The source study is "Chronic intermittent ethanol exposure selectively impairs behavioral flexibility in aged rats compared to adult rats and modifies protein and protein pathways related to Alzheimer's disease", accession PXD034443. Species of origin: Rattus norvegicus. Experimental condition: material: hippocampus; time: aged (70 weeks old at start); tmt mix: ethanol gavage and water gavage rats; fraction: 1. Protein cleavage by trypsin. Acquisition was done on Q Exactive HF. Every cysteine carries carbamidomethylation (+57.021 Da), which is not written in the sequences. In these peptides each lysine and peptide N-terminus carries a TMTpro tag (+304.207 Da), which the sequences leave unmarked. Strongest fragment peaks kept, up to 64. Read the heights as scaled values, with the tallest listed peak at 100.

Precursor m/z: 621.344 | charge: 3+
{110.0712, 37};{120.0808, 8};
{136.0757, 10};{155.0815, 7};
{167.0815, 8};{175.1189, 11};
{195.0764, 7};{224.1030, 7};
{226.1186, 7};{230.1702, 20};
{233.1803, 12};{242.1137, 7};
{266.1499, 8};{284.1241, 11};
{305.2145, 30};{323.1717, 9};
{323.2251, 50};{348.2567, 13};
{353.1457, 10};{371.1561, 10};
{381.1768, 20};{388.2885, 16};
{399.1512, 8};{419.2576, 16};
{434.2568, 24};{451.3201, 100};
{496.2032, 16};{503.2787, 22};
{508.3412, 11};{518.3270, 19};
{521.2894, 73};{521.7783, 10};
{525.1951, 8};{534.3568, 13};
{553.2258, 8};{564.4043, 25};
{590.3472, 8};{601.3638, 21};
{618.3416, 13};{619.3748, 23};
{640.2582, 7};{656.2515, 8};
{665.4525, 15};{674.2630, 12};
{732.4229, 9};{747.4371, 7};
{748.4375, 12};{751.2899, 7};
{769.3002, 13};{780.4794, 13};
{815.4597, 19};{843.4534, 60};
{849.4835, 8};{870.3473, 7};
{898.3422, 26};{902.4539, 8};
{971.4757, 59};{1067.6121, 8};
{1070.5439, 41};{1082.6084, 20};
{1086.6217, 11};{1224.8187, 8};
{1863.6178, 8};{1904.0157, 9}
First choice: NVTQTSM(ox)DTLK (prob. 0.99)
Mods: oxidation on M7 | Monoisotopic mass: 1861.0112 Da | Bonds covered: 8 of 10 | Precursor neutral mass: 1861.010 Da | Order not fixed by the main ion series: T5-M7
Ion assignments:
305.2145	intact tag
419.2576	b1+
451.3201	y1+
518.3270	b2+
564.4043	y2+
601.3638	b3-H2O+
619.3748	b3+
665.4525	y3+
747.4371	b4+
780.4794	y4+